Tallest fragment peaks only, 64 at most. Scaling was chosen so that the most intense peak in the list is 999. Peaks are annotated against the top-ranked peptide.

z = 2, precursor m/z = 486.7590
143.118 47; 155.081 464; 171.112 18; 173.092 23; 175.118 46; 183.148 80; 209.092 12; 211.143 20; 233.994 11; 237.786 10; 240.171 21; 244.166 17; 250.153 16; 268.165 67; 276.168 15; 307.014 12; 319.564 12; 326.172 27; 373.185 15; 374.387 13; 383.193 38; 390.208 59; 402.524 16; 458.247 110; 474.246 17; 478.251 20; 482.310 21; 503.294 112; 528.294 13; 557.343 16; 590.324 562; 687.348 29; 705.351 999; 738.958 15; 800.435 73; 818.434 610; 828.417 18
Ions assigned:
175.118 → y1 +R
276.168 → y2 +T
390.208 → y3 +N
503.294 → y4 +L
590.324 → y5 +S
705.351 → y6 +D
818.434 → y7 +L
458.247 → y8²⁺ +P
155.081 → b2 +GP
268.165 → b3 +L
383.193 → b4 +D
373.185 → y3-NH3
250.153 → b3-H2O
240.171 → a3
183.148 → int PL-CO
211.143 → int PL
326.172 → int PLD
Putative peptide: GPLDSLNTR
Reliability: firm, 99%
Other contenders: -
Molecular formula: C40H69N13O15
Precursor mass error: -0.2 ppm
Explained intensity: 89%
Bonds covered: 8 of 8
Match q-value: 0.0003
Protein: Pyruvate carboxylase, mitochondrial (PC, P11498)
Location: 1028-1036
Organism: Homo sapiens
Cleavage: one end was not made by the enzyme
Order not shown by the fragments: none

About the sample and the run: The sample was prepared from Homo sapiens. Experimental condition: strain: HCT116; material: cells; treatment: doxorubicin and biotin; dose: doxorubicin 1 µM; biotin 50 µM; time: 24 h; medium: McCoy's 5A with dialyzed FBS; extract: streptavidin enrichment of biotinylated proteins. Cleaved with trypsin. Spectra were acquired on Q Exactive. Multiply charged fragments may be listed at their singly charged m/z, since the data were charge-deconvoluted.